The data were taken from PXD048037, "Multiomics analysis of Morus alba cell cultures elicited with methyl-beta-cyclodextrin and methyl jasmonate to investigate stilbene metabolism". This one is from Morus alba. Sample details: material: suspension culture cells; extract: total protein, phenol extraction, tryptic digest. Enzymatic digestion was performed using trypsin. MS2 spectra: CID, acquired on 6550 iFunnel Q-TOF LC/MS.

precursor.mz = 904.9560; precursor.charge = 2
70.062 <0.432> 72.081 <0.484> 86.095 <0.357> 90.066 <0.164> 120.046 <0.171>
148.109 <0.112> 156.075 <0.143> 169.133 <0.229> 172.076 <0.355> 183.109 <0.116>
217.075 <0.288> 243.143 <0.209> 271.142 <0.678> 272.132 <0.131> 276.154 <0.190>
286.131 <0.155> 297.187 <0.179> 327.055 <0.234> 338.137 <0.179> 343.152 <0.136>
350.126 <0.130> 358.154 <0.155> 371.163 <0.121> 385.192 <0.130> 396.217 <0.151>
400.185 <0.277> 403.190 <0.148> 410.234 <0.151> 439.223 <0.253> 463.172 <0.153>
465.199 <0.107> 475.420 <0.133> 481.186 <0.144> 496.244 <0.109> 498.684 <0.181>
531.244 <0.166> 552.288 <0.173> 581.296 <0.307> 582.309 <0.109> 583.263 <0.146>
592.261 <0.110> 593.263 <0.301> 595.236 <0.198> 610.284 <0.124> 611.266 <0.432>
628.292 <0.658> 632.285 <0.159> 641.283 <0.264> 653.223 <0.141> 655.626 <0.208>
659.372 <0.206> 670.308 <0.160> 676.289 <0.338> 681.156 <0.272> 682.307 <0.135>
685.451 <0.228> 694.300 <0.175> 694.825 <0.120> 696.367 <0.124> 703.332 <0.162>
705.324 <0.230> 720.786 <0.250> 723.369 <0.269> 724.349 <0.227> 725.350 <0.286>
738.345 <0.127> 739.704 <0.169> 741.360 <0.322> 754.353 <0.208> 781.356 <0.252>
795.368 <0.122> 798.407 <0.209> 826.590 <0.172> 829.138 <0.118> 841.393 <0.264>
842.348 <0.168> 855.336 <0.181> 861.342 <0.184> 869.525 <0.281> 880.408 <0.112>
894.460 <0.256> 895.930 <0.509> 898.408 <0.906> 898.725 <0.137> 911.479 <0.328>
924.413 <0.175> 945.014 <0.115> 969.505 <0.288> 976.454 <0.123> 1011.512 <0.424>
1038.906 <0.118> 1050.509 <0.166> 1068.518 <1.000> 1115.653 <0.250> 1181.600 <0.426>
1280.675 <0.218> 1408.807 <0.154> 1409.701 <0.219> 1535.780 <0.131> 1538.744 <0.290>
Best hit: NGVEEVLGLGSLSDYEK
Posterior probability: 0.99
Runners-up: none close
Chemical formula: C78H125N19O30
Matched intensity: 44%
Protein match: Malate dehydrogenase (L484_018688, W9S9W9)
Location: 309-325
Order not shown by the fragments: N1-V3, S13-D14, E16-K17
Peak annotations:
- y2, 276.154
- y3, 439.223
- y5, 641.283
- y6, 754.353
- y7, 841.393
- y8, 898.408
- y9, 1011.512
- y10, 1068.518
- y11, 1181.600
- y12, 1280.675
- y13, 1409.701
- y14, 1538.744
- b3, 271.142
- b4, 400.185
- b6, 628.292
- b8, 798.407
- b9, 911.479
- y8-H2O, 880.408
- y10-H2O, 1050.509
- y11-H2O^2, 582.309
- y13-H2O^2, 696.367
- b6-H2O, 610.284
- b6-NH3, 611.266
- b7-H2O, 723.369
- b7-NH3, 724.349
- b9-NH3, 894.460
- a3, 243.143
- p-H2O^2, 895.930
- V immonium, 72.081
- L/I immonium, 86.095